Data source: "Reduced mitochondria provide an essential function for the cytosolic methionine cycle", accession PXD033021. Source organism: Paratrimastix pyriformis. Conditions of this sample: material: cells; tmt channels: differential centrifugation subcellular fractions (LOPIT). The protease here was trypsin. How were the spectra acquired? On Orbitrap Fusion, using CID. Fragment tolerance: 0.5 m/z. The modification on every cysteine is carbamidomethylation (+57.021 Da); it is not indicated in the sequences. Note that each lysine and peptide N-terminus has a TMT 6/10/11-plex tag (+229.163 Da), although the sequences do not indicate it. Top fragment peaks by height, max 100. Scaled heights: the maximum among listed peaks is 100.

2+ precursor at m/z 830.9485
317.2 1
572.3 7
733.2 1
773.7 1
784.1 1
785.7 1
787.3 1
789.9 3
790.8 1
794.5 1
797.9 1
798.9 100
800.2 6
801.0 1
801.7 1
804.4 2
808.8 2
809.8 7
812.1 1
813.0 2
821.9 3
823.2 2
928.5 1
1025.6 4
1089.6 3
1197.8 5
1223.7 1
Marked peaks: y5 (572.3); y7 (800.2); precursor-18^2 (821.9); b9 (1089.6); y12 (1197.8)
Proposed peptides:
#1 SM[+15.9949]PTAGALDVVAQR, 0.90
Mods: oxidation on M2
Monoisotopic mass: 1659.8817 Da
Error: +0.5 ppm
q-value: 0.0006
Source protein: phosphoglucomutase (alpha-D-glucose-1,6-bisphosphate-dependent) (PAPYR_7324, A0ABQ8UIK5)
Taxon: Paratrimastix pyriformis